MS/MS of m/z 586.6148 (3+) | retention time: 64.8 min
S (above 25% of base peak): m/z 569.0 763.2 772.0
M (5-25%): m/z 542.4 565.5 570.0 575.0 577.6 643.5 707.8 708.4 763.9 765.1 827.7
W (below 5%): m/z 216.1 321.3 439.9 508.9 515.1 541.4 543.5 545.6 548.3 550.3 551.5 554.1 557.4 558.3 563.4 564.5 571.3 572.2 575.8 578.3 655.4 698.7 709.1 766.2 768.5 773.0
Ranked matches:
- SQQEDYESDILEK(+8)R(+10) - strong, 85%
- anything else - very weak, 15%
Modifications: a heavy SILAC label on K13 and a heavy SILAC label on R14 | Calculated mass: 1756.8234 Da | Matched intensity: 48% | Species: Staphylococcus aureus | Measured neutral mass: 1756.823 Da | Residues the ladder does not order: S1-Q2, D5-I10, L11-E12, K13-R14
Fragment ions:
m/z 216.1: b2
m/z 321.3: y2
m/z 563.4: y4
m/z 577.6: y9-NH3²⁺
m/z 643.5: y10²⁺
m/z 707.8: y11²⁺
m/z 763.2: y12-H2O²⁺ or y12-NH3²⁺
m/z 772.0: y12²⁺

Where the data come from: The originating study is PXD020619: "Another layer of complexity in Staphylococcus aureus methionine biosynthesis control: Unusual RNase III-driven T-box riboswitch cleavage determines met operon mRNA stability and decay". Sample species: Staphylococcus aureus subsp. aureus str. Newman. Protease: trypsin. Peptide fragmentation: CID. Fragment tolerance: 0.5 m/z.